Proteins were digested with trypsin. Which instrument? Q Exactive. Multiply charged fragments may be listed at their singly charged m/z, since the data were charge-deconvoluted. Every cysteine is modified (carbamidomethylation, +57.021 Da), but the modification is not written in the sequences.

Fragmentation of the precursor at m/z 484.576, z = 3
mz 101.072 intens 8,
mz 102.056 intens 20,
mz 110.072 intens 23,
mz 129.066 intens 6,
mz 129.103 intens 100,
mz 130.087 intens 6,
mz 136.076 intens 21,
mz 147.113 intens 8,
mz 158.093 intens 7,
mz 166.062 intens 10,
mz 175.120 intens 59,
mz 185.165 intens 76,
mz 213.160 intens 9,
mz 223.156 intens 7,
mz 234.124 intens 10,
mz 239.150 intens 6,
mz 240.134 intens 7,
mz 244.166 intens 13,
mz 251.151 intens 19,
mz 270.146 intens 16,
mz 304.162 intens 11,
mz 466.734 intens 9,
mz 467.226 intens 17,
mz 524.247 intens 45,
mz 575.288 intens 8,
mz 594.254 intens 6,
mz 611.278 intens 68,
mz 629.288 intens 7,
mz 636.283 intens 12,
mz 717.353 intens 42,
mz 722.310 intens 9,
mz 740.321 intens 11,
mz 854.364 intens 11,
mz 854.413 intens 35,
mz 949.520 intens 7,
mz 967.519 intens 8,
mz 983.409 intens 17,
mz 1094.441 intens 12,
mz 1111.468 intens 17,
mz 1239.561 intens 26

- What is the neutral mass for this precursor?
  In daltons, 1450.706, from (m/z − 1.00728) × 3.

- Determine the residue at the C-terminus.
  It is arginine (R).

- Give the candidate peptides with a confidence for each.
  1. VIKQENESGYER | 0.99

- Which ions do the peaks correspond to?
  185.165 = a2 | 611.278 = y5 | 175.120 = y1 | 524.247 = y4 | 1239.561 = y10 | 136.076 = imm Y | 102.056 = imm E | 983.409 = y8 | 467.226 = y3 | 1111.468 = y9 | 1094.441 = y9-NH3 | 304.162 = y2 | 740.321 = y6 | 854.364 = y7 | 213.160 = b2 | 722.310 = y6-H2O | 101.072 = imm Q | 158.093 = y1-NH3 | 594.254 = y5-NH3

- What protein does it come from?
  Heterogeneous nuclear ribonucleoprotein U-like protein 1 (HNRNPUL1, Q9BUJ2), residues 115 to 126.